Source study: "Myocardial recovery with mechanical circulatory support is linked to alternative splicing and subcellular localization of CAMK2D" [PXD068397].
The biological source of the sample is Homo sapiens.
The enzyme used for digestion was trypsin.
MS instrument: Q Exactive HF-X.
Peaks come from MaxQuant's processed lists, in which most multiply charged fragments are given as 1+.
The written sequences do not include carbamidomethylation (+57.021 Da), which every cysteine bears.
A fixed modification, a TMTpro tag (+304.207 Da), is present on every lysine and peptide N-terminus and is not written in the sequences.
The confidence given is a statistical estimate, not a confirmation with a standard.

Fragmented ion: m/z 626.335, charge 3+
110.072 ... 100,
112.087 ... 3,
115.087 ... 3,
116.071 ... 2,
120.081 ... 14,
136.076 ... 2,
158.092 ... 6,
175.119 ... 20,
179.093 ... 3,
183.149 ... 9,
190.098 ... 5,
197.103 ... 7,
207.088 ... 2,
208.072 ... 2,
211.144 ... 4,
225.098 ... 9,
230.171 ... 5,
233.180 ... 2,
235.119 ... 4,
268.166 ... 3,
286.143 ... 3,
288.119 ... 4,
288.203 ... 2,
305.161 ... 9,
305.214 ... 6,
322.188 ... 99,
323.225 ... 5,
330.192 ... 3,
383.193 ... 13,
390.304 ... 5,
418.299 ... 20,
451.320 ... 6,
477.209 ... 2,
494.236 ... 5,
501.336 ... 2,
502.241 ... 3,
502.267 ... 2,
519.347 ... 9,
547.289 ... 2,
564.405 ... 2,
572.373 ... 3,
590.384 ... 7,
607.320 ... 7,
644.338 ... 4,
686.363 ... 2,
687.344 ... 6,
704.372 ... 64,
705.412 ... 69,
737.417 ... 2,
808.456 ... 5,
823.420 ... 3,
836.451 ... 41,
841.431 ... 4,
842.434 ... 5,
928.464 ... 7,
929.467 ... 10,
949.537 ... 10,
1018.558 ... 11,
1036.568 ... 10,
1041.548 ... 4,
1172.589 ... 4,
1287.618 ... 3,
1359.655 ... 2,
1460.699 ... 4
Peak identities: 175.119 y1; 322.188 y2; 494.236 y4; 607.320 y5; 704.372 y6; 841.431 y7; 928.464 y8; 1041.548 y9; 1172.589 y10; 1287.618 y11; 418.299 b1; 519.347 b2; 590.384 b3; 705.412 b4; 836.451 b5; 949.537 b6; 1036.568 b7; 158.092 y1-NH3; 305.161 y2-NH3; 477.209 y4-NH3; 686.363 y6-H2O; 687.344 y6-NH3; 823.420 y7-H2O; 501.336 b2-H2O; 572.373 b3-H2O; 1018.558 b7-H2O; 390.304 a1; 808.456 a5; 183.149 internal-PL-CO; 197.103 internal-SH-CO; 207.088 internal-SH-H2O; 211.144 internal-PL; 225.098 internal-SH; 235.119 internal-HP; 268.166 internal-PLG; 288.119 internal-TAD; 383.193 internal-PLGD; 110.072 immonium H; 112.087 immonium R-NH3; 120.081 immonium F; 305.214 cleaved tag
Peptide: LTADMISHPLGDFR
Confidence: very high
PTMs: only the fixed ones | Calculated monoisotopic mass: 1875.9838 Da | Backbone bonds with an ion: 12 of 13 | Protein: Cdc42 effector protein 1 (CDC42EP1, Q00587) | Location: 33-46 | Taxon: Homo sapiens | Residues whose order the peaks leave open: G11-D12